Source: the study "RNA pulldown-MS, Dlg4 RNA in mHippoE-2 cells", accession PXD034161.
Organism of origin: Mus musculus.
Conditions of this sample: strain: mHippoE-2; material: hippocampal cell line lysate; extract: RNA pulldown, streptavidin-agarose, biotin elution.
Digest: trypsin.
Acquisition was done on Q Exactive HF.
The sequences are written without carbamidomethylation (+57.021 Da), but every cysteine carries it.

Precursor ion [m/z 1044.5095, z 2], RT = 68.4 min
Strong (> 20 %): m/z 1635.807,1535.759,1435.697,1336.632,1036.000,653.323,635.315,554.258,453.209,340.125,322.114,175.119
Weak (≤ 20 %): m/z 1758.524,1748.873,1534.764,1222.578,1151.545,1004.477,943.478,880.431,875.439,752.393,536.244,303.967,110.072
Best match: SDHLTVVNAFEGWEEAKR 99%
Molecular formula: C92H138N26O30 | Monoisotopic mass: 2087.0072 Da | Mass error: -1.3 ppm | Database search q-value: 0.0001 | Protein: ATP-dependent DNA/RNA helicase DHX36 (Dhx36, Q8VHK9) | Protein positions: 747-764 | Order taken from the database: S1-D2, G12-K17
Explained peaks:
110.072,immonium H
175.119,y1
322.114,b3-H2O
340.125,b3
453.209,b4
536.244,b5-H2O
554.258,b5
635.315,b6-H2O
653.323,b6
752.393,b7
875.439,y7
943.478,y16²⁺
1004.477,y8
1036.000,precursor-NH3²⁺
1151.545,y9
1222.578,y10
1336.632,y11
1435.697,y12
1534.764,y13
1635.807,y14